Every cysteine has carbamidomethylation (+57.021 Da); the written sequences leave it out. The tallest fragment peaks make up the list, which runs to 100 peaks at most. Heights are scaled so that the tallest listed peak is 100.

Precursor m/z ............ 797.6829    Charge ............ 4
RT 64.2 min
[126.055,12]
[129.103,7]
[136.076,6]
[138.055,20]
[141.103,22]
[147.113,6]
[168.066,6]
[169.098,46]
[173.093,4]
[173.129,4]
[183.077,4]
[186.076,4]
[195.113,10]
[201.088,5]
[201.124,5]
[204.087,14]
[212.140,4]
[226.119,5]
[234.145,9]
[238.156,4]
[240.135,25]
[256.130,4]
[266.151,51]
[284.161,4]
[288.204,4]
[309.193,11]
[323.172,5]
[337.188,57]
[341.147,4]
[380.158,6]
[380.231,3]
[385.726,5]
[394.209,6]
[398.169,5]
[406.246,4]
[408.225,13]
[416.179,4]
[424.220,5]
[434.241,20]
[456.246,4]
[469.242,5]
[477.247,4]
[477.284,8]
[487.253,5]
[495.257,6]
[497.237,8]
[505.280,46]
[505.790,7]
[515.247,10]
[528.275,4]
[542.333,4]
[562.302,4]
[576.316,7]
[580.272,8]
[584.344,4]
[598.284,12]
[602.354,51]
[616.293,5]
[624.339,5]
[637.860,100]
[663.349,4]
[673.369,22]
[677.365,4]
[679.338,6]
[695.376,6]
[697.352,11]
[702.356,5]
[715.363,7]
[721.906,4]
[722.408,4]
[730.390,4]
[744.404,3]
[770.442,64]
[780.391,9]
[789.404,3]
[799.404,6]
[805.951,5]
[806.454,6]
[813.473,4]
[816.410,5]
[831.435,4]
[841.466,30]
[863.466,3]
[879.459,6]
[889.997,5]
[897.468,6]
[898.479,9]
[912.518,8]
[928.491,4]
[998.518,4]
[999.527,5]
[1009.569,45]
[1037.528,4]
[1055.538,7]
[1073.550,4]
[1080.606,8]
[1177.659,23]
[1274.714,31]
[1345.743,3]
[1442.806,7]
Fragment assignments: 129.103 -> y1-18, 141.103 -> internal PA-28, 147.113 -> y1, 169.098 -> internal PA, 173.093 -> a2, 173.129 -> internal VT-28, 183.077 -> b2-18, 195.113 -> internal PP, 201.088 -> b2, 201.124 -> internal VT, 226.119 -> internal APG, 234.145 -> y2, 240.135 -> internal PAA, 256.130 -> internal TGP, 266.151 -> internal PPA, 323.172 -> internal GPPA, 337.188 -> internal PPAA, 341.147 -> b4-18, 385.726 -> y8^2, 398.169 -> b5-18, 408.225 -> internal PAAPA, 416.179 -> b5, 424.220 -> internal PAPGT, 434.241 -> internal PPAAP, 456.246 -> internal PGTLS, 487.253 -> a6, 497.237 -> b6-18, 505.280 -> internal PPAAPA, 515.247 -> b6, 584.344 -> y6-18, 598.284 -> b7-18, 602.354 -> y6, 616.293 -> b7, 637.860 -> y14^2, 697.352 -> b8-18, 715.363 -> b8, 721.906 -> y16^2, 722.408 -> y16^2+i, 770.442 -> y8, 805.951 -> y18^2, 806.454 -> y18^2+i, 816.410 -> b9, 889.997 -> y20^2, 897.468 -> b10-18, 912.518 -> y10, 998.518 -> b11-18, 1009.569 -> y11, 1055.538 -> b12-18, 1073.550 -> b12, 1080.606 -> y12, 1177.659 -> y13, 1274.714 -> y14, 1345.743 -> y15, 1442.806 -> y16
What it could be: {"EAASGVTVTVTGPPAAPAPAPAPPAPAAPAPGTLSK": "99%"}
Molecular formula: C143H231N37O45
Bonds covered: 20 of 35
From protein: Voltage-dependent calcium channel gamma-8 subunit (Cacng8, Q8VHW2)
Residues: 371-406
Protein's organism: Mus musculus
Measured neutral mass: 3186.702 Da
Order not fixed by the main ion series: E1-A2, A3-G5, V10-G12, P13-A16, P17-A18, P19-A20, P29-A30, P31-L34

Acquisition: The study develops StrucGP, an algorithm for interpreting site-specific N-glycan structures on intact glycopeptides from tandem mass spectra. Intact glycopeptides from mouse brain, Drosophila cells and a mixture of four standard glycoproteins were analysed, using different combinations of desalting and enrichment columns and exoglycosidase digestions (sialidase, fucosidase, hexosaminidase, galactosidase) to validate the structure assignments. Sample details: organism: Mus musculus; material: brain; treatment: hexosaminidase. Proteolysis was carried out with trypsin. Acquisition: HCD on Orbitrap Fusion Lumos.